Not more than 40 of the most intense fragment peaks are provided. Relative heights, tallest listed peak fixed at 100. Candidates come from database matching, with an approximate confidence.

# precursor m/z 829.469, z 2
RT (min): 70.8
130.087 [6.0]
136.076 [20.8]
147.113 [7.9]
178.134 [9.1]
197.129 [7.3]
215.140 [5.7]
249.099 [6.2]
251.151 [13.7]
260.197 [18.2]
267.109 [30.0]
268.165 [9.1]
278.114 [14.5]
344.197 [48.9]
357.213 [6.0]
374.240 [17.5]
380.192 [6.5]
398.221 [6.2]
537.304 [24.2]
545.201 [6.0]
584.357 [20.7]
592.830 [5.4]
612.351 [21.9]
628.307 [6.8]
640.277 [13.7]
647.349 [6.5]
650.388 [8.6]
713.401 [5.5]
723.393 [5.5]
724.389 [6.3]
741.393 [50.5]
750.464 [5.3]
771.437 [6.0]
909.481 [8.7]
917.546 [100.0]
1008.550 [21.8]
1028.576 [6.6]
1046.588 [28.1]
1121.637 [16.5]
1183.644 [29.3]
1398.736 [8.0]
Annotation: y1 +K = 147.113, y2 +L = 260.197, y3 +N = 374.240, y4 +Y = 537.304, y5 +L = 650.388, y8 +PAV = 917.546, y9 +E = 1046.588, y10 +H = 1183.644, b2 +LT = 215.140, b5 +FLH = 612.351, b6 +E = 741.393, b8 +PA = 909.481, b9 +V = 1008.550, b10 +L = 1121.637, b12 +YN = 1398.736, y1-17 = 130.087, y3-17 = 357.213, y9-18 = 1028.576, y12-18^2 = 713.401, b2-18 = 197.129, b3-18 = 344.197, a5 = 584.357, int HE-18 = 249.099, int LH = 251.151, int HE = 267.109, int PAV = 268.165, int YN = 278.114, int LHE = 380.192, int FLH = 398.221, Y immonium = 136.076
Putative peptide: LTFLHEPAVLYNLK [confident, 99%]
Formula: C80H124N18O20; Monoisotopic mass: 1656.9239 Da; Share of listed intensity explained: 89%; Precursor neutral mass: 1656.923 Da

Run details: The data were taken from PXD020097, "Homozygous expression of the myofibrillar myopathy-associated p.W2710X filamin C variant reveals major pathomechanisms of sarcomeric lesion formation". Source organism: Mus musculus. Conditions of this sample: material: soleus muscle fiber sarcoplasm, laser-microdissected; extract: tryptic digest. The protease here was trypsin. Which instrument? Q Exactive.